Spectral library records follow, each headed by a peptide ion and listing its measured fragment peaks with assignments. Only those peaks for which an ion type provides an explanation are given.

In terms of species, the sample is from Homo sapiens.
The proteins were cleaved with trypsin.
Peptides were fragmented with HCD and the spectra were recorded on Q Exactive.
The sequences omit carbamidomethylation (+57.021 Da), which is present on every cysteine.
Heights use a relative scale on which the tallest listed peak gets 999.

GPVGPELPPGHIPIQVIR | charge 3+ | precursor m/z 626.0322
110.072  695 imm H
127.087  537 a2
155.082  752 b2
175.120  97 y1
226.155  82 a3
227.104  100 int(PE)
236.140  78 b3-H2O
254.150  120 b3
284.124  192 int(GPE)
311.172  118 b4
363.238  88 y6^2
519.772  165 b11^2
613.874  937 y11^2
650.349  76 b7
670.414  78 y12^2
725.469  999 y6
783.463  115 y14^2
783.966  125 y14^2 iso1
811.975  150 y15^2
838.550  107 y7
901.481  138 b10
1129.682  187 y10
1226.740  239 y11
1227.740  240 y11 iso1
Certainty: very high

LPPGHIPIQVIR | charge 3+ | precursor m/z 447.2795
110.072  278 imm H
175.119  103 y1
183.149  391 a2
211.145  161 b2
292.141  351 int(PGH)
363.237  235 y6^2
377.233  99 y10^3
387.272  74 y3
389.194  184 int(PPGH)
405.226  159 int(PGHI)
409.585  60 y11^3
474.285  112 a5
502.279  249 b5
515.331  257 y4
565.347  150 y10^2
613.874  138 y11^2
628.413  83 y5
725.468  999 y6
838.551  104 y7
Certainty: very high